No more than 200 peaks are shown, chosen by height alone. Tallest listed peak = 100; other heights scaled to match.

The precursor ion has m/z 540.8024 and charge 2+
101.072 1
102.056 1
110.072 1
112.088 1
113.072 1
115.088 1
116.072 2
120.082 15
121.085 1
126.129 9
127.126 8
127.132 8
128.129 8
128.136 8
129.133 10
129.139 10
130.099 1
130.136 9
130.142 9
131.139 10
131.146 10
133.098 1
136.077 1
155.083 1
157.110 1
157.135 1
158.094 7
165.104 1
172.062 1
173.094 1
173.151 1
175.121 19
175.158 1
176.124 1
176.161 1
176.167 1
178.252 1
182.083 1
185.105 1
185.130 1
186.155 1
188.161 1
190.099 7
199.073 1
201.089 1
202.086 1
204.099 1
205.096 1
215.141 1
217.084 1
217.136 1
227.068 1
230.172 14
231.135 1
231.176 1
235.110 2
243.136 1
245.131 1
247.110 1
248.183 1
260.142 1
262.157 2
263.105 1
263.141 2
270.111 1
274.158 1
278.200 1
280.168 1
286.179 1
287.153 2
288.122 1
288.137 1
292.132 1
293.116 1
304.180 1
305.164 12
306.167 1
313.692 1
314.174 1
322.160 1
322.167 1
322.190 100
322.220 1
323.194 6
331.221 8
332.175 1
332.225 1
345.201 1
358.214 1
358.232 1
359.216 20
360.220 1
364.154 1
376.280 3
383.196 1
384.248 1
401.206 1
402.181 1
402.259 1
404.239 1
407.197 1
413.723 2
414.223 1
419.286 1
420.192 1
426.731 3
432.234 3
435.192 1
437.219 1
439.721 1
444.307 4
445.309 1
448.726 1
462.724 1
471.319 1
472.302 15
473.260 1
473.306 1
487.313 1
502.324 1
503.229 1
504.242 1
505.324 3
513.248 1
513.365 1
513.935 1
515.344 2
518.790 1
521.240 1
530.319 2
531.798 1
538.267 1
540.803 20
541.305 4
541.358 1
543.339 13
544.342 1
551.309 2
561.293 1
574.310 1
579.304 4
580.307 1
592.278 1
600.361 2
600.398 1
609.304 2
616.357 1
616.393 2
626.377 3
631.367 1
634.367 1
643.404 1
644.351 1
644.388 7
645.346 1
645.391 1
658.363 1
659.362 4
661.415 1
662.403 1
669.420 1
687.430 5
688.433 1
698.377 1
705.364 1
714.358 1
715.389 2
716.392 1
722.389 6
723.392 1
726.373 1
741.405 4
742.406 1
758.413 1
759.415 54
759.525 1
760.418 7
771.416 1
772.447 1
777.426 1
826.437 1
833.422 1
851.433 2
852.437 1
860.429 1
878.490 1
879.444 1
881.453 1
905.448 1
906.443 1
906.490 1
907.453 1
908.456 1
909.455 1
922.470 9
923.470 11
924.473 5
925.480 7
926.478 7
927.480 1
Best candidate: (tmt)-ELATDFR
Match confidence: 0.99
Modifications: a TMT 6/10/11-plex tag on the N-terminus; Precursor mass error: +8.2 ppm; Intensity explained: 76%; Backbone bonds with an ion: 6 of 6; Protein match: Ribonuclease, Rne/Rng family (Dhaf_4339, B8FUS4); Organism: Desulfitobacterium hafniense; Precursor neutral mass: 1079.590 Da
Ion assignments: 102.056 = Imm-E, 112.088 = Imm-R-NH3, 120.082 = Imm-F, 121.085 = Imm-F+i, 126.129 = reporter, 127.126 = reporter, 127.132 = reporter, 128.129 = reporter, 128.136 = reporter, 129.133 = reporter, 129.139 = reporter, 130.136 = reporter, 130.142 = reporter, 131.139 = reporter, 131.146 = reporter, 155.083 = int(AT-H2O), 157.110 = y1-H2O, 157.135 = int(LA-CO), 158.094 = y1-NH3, 173.094 = int(AT), 175.121 = y1, 176.124 = y1+i, 185.130 = int(LA), 199.073 = int(TD-H2O), 217.084 = int(TD), 230.172 = whole tag, 231.176 = whole tag+i, 235.110 = int(DF-CO), 263.105 = int(DF), 270.111 = int(ATD-H2O), 286.179 = int(LAT), 288.122 = int(ATD), 304.180 = y2-H2O, 305.164 = y2-NH3, 306.167 = y2-NH3+i, 322.190 = y2, 323.194 = y2+i, 331.221 = a1, 332.225 = a1+i, 359.216 = b1, 360.220 = b1+i, 364.154 = int(TDF), 401.206 = int(LATD), 420.192 = y3-NH3, 435.192 = int(ATDF), 437.219 = y3, 444.307 = a2, 445.309 = a2+i, 472.302 = b2, 473.306 = b2+i, 515.344 = a3, 521.240 = y4-NH3, 531.798 = parent-H2O^2, 538.267 = y4, 540.803 = parent^2, 541.305 = parent^2+i, 543.339 = b3, 544.342 = b3+i, 592.278 = y5-NH3, 609.304 = y5, 616.393 = a4, 626.377 = b4-H2O, 644.388 = b4, 645.391 = b4+i, 705.364 = y6-NH3, 722.389 = y6, 723.392 = y6+i, 741.405 = b5-H2O, 742.406 = b5-H2O+i, 759.415 = b5, 760.418 = b5+i, 878.490 = a6, 906.490 = b6

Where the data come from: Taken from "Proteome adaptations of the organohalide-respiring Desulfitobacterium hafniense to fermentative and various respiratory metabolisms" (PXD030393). The sample was prepared from Desulfitobacterium hafniense DCB-2. The digest was prepared with trypsin. The measurements used Orbitrap Fusion Lumos as the mass spectrometer and HCD for fragmentation.